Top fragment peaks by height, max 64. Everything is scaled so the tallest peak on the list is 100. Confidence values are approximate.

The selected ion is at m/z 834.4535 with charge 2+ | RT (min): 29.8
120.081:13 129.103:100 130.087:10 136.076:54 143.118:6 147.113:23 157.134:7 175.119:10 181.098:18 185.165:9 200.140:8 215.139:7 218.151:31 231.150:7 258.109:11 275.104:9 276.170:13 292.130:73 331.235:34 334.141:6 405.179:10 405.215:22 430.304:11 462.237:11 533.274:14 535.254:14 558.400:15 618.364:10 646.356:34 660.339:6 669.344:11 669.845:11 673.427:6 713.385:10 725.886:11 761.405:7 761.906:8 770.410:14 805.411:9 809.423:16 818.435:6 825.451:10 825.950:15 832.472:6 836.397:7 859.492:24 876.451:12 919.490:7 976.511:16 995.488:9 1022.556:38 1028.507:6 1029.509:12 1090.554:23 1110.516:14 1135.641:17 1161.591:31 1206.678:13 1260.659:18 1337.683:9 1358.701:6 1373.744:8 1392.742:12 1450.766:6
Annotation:
  120.081 immonium F
  129.103 y1-18
  130.087 y1-17
  136.076 immonium Y
  147.113 y1
  200.140 y2-18
  218.151 y2
  258.109 internal GEA
  276.170 b2
  331.235 y3
  334.141 internal FGE
  405.179 internal FGEA
  405.215 b7^2
  430.304 y4
  462.237 b4
  533.274 b5
  558.400 y5
  618.364 a6
  646.356 b6
  660.339 b12-18^2
  669.344 b12^2
  669.845 b12^2+i
  673.427 y6
  725.886 b13^2
  761.405 b14^2
  761.906 b14^2+i
  770.410 y14^2
  809.423 b7
  825.451 parent-18^2
  825.950 parent-17^2
  859.492 y8
  995.488 b9
  1022.556 y9
  1110.516 b10
  1135.641 y10
  1206.678 y11
  1337.683 b12
  1392.742 y13
  1450.766 b13
Shortlist:
* KFGEAIYGEDKVLAK (confidence 0.99)
PTMs: none; Molecular formula: C77H122N18O23; Calculated monoisotopic mass: 1666.8930 Da; Error: -0.3 ppm; Cleavages seen: 12 of 14; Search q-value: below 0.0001; Measured neutral mass: 1666.892 Da; Order not fixed by the main ion series: G3-E4, G8-E9

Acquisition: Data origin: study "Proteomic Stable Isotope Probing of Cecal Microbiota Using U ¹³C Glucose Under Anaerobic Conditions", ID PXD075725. The sample: organism: mouse cecal microbiota; treatment: 100% U-13C glucose labelling; medium: deoxygenated M9 medium with 0.3 g/L sodium thioglycolate; setting: anaerobic incubation. Proteins were digested with trypsin. These are HCD spectra acquired on Orbitrap Fusion Lumos.